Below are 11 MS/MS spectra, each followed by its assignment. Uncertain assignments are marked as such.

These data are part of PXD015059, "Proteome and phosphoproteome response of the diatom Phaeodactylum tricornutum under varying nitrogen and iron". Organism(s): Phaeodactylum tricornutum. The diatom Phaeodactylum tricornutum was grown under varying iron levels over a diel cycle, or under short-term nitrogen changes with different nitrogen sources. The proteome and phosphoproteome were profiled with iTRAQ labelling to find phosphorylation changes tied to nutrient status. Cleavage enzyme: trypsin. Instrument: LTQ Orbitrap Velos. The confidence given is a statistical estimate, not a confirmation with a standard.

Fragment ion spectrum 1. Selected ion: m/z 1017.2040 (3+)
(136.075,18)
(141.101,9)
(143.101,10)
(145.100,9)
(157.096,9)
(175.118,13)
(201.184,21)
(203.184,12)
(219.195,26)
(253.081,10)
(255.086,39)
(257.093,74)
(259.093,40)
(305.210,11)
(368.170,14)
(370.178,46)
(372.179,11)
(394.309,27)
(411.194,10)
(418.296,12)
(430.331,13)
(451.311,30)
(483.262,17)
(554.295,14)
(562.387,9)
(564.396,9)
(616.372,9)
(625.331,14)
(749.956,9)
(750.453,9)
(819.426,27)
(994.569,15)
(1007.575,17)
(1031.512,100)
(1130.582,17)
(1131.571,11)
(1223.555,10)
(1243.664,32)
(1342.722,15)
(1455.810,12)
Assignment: no peptide assigned

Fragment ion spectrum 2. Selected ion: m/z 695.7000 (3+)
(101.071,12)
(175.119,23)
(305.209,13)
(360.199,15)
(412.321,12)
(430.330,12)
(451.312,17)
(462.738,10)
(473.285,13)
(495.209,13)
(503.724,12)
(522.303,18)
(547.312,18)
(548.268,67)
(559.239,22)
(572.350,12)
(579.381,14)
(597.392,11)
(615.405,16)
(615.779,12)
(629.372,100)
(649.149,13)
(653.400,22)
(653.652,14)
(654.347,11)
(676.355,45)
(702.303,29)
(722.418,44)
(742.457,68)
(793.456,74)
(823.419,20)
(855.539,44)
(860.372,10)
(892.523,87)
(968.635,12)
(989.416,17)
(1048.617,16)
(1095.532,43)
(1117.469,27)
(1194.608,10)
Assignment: no confident match

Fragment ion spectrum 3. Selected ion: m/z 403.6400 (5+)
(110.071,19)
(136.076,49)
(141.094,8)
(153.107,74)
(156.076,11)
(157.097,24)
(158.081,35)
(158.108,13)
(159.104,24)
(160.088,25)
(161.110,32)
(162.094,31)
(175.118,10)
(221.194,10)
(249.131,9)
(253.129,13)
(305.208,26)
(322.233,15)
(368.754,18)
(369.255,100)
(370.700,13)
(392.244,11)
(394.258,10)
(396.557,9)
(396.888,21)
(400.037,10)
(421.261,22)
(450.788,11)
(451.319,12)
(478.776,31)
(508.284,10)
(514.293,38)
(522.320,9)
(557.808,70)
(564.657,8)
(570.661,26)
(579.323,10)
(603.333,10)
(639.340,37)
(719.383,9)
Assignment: (itraq8)-K(itraq8)YSADK(itraq8)YAR [highly likely]
Fragment assignments:
(110.071,19) <unassigned>
(136.076,49) <imm(Y)>
(141.094,8) <unassigned>
(153.107,74) <unassigned>
(156.076,11) <unassigned>
(157.097,24) <unassigned>
(158.081,35) <unassigned>
(158.108,13) <unassigned>
(159.104,24) <unassigned>
(160.088,25) <unassigned>
(161.110,32) <unassigned>
(162.094,31) <unassigned>
(175.118,10) <y1>
(221.194,10) <unassigned>
(249.131,9) <unassigned>
(253.129,13) <unassigned>
(305.208,26) <unassigned>
(322.233,15) <unassigned>
(368.754,18) <unassigned>
(369.255,100) <b1++>
(370.700,13) <unassigned>
(392.244,11) <unassigned>
(394.258,10) <unassigned>
(396.557,9) <unassigned>
(396.888,21) <unassigned>
(400.037,10) <parent-H2O^5>
(421.261,22) <y4++>
(450.788,11) <b2++>
(451.319,12) <unassigned>
(478.776,31) <y5++>
(508.284,10) <unassigned>
(514.293,38) <y6++>
(522.320,9) <unassigned>
(557.808,70) <y7++>
(564.657,8) <unassigned>
(570.661,26) <unassigned>
(579.323,10) <unassigned>
(603.333,10) <unassigned>
(639.340,37) <y8++>
(719.383,9) <unassigned>

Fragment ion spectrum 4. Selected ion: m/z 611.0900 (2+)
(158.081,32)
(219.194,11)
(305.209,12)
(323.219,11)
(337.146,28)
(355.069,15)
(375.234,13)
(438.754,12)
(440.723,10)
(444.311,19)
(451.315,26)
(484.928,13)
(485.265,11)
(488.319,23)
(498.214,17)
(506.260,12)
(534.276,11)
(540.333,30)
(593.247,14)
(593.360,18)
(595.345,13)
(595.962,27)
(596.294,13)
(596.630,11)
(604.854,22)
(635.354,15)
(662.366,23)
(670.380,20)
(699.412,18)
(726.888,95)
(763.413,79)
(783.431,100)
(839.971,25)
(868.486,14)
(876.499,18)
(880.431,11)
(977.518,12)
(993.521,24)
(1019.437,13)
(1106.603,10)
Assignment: no confident match

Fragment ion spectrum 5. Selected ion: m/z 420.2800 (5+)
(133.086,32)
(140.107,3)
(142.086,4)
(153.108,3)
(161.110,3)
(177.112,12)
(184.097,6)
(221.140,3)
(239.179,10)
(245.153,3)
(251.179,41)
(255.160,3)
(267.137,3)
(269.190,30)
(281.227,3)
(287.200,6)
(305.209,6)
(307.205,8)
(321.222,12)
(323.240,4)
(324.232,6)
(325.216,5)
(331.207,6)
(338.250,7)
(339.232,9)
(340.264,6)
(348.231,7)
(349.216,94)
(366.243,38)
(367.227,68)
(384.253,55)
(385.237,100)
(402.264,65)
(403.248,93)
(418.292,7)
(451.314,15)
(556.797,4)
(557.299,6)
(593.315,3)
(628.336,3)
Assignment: not identified

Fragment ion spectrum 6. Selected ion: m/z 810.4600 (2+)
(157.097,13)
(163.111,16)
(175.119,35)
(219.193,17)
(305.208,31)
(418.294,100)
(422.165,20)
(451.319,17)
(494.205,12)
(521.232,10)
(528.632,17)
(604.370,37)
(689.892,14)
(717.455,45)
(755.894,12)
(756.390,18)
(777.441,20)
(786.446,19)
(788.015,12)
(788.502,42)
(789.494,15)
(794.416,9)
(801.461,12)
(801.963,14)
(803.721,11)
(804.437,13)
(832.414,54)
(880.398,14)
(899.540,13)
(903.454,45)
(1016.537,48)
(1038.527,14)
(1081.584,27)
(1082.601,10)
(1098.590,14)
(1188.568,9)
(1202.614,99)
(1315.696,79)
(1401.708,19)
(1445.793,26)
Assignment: (itraq8)-LWLAPSAVSTDR [more likely than not]
Fragment assignments:
(157.097,13) <unassigned>
(163.111,16) <unassigned>
(175.119,35) <y1>
(219.193,17) <unassigned>
(305.208,31) <unassigned>
(418.294,100) <b1>
(422.165,20) <unassigned>
(451.319,17) <unassigned>
(494.205,12) <unassigned>
(521.232,10) <unassigned>
(528.632,17) <unassigned>
(604.370,37) <b2>
(689.892,14) <unassigned>
(717.455,45) <b3>
(755.894,12) <unassigned>
(756.390,18) <unassigned>
(777.441,20) <unassigned>
(786.446,19) <unassigned>
(788.015,12) <unassigned>
(788.502,42) <b4>
(789.494,15) <unassigned>
(794.416,9) <unassigned>
(801.461,12) <parent-H2O++>
(801.963,14) <parent-H2O++ M+1>
(803.721,11) <unassigned>
(804.437,13) <unassigned>
(832.414,54) <y8>
(880.398,14) <unassigned>
(899.540,13) <unassigned>
(903.454,45) <y9>
(1016.537,48) <y10>
(1038.527,14) <unassigned>
(1081.584,27) <unassigned>
(1082.601,10) <unassigned>
(1098.590,14) <unassigned>
(1188.568,9) <unassigned>
(1202.614,99) <y11>
(1315.696,79) <unassigned>
(1401.708,19) <unassigned>
(1445.793,26) <b11>

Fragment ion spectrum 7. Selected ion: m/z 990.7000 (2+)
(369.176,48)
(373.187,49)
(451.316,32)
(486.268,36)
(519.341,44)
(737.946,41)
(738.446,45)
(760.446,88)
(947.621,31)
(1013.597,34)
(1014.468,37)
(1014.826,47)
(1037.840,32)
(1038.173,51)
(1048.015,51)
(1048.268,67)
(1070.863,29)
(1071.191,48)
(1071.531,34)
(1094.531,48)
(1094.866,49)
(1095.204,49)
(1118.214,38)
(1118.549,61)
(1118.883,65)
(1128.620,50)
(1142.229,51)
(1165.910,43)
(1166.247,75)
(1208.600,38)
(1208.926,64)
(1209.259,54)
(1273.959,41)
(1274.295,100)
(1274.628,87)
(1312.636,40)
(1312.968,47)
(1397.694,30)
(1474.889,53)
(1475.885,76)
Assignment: unknown

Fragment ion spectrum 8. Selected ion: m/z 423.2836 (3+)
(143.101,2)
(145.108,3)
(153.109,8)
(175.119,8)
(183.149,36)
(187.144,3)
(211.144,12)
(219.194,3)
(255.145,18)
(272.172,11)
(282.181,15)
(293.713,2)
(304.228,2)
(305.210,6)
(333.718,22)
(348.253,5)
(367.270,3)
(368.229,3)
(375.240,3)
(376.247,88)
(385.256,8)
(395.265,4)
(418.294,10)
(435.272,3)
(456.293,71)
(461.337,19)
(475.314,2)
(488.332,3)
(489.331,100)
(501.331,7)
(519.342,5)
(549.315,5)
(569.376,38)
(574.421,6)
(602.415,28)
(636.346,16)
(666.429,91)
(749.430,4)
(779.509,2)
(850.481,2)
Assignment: (itraq8)-ALLPIALPR [almost certain]
Fragment assignments:
(143.101,2) <unassigned>
(145.108,3) <unassigned>
(153.109,8) <unassigned>
(175.119,8) <y1>
(183.149,36) <int. LP-CO>
(187.144,3) <unassigned>
(211.144,12) <int. LP>
(219.194,3) <unassigned>
(255.145,18) <y2-NH3>
(272.172,11) <y2>
(282.181,15) <int. PIA>
(293.713,2) <unassigned>
(304.228,2) <unassigned>
(305.210,6) <whole tag>
(333.718,22) <y6++>
(348.253,5) <a1>
(367.270,3) <unassigned>
(368.229,3) <y3-NH3>
(375.240,3) <unassigned>
(376.247,88) <b1>
(385.256,8) <y3>
(395.265,4) <int. LPIA>
(418.294,10) <unassigned>
(435.272,3) <unassigned>
(456.293,71) <y4>
(461.337,19) <a2>
(475.314,2) <unassigned>
(488.332,3) <unassigned>
(489.331,100) <b2>
(501.331,7) <unassigned>
(519.342,5) <unassigned>
(549.315,5) <unassigned>
(569.376,38) <y5>
(574.421,6) <a3>
(602.415,28) <b3>
(636.346,16) <unassigned>
(666.429,91) <y6>
(749.430,4) <unassigned>
(779.509,2) <y7>
(850.481,2) <unassigned>

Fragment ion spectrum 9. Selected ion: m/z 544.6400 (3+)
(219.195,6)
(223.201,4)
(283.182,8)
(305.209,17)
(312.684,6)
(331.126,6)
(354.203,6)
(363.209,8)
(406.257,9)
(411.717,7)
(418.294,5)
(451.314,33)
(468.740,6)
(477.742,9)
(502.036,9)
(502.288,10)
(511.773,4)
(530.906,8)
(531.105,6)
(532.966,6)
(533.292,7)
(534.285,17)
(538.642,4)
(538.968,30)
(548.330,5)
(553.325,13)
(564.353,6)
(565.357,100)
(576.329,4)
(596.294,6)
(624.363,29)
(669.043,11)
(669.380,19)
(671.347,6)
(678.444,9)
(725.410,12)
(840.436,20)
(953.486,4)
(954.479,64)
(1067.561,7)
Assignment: unidentified

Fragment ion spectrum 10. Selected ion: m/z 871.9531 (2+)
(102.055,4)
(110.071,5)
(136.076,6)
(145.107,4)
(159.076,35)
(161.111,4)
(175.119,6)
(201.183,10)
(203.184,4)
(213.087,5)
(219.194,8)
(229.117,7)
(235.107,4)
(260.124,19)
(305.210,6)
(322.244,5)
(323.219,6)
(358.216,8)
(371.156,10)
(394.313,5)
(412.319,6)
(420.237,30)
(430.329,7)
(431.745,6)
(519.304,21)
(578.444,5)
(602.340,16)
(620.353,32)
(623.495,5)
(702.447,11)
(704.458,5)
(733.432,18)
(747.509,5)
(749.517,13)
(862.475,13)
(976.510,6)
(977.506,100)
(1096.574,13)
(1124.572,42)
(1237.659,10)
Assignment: (itraq8)-DVTIEDFLVETGT [highly likely]
Fragment assignments:
(102.055,4) <y1-H2O>
(110.071,5) <unassigned>
(136.076,6) <unassigned>
(145.107,4) <unassigned>
(159.076,35) <y2-H2O>
(161.111,4) <unassigned>
(175.119,6) <unassigned>
(201.183,10) <unassigned>
(203.184,4) <unassigned>
(213.087,5) <unassigned>
(219.194,8) <unassigned>
(229.117,7) <int. VE>
(235.107,4) <unassigned>
(260.124,19) <y3-H2O>
(305.210,6) <whole tag>
(322.244,5) <unassigned>
(323.219,6) <unassigned>
(358.216,8) <unassigned>
(371.156,10) <unassigned>
(394.313,5) <unassigned>
(412.319,6) <unassigned>
(420.237,30) <b1>
(430.329,7) <unassigned>
(431.745,6) <unassigned>
(519.304,21) <b2>
(578.444,5) <unassigned>
(602.340,16) <b3-H2O>
(620.353,32) <b3>
(623.495,5) <unassigned>
(702.447,11) <unassigned>
(704.458,5) <unassigned>
(733.432,18) <b4>
(747.509,5) <unassigned>
(749.517,13) <unassigned>
(862.475,13) <b5>
(976.510,6) <unassigned>
(977.506,100) <b6>
(1096.574,13) <a7>
(1124.572,42) <b7>
(1237.659,10) <b8>

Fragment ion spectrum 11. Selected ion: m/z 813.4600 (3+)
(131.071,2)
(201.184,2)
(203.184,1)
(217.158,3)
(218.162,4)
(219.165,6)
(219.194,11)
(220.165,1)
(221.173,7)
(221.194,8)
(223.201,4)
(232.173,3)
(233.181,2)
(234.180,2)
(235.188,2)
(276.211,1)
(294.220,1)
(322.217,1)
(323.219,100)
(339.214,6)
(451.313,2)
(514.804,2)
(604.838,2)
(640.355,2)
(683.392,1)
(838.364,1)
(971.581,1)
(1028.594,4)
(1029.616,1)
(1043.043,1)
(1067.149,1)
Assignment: (itraq8)-AILM(ox)AFTGTALPLLVGM(ox)GLGR [about even]
Fragment assignments:
(131.071,2) <unassigned>
(201.184,2) <unassigned>
(203.184,1) <unassigned>
(217.158,3) <unassigned>
(218.162,4) <unassigned>
(219.165,6) <unassigned>
(219.194,11) <unassigned>
(220.165,1) <unassigned>
(221.173,7) <unassigned>
(221.194,8) <unassigned>
(223.201,4) <unassigned>
(232.173,3) <unassigned>
(233.181,2) <unassigned>
(234.180,2) <unassigned>
(235.188,2) <unassigned>
(276.211,1) <unassigned>
(294.220,1) <unassigned>
(322.217,1) <unassigned>
(323.219,100) <unassigned>
(339.214,6) <unassigned>
(451.313,2) <unassigned>
(514.804,2) <y10++>
(604.838,2) <unassigned>
(640.355,2) <unassigned>
(683.392,1) <unassigned>
(838.364,1) <unassigned>
(971.581,1) <unassigned>
(1028.594,4) <y10>
(1029.616,1) <unassigned>
(1043.043,1) <unassigned>
(1067.149,1) <unassigned>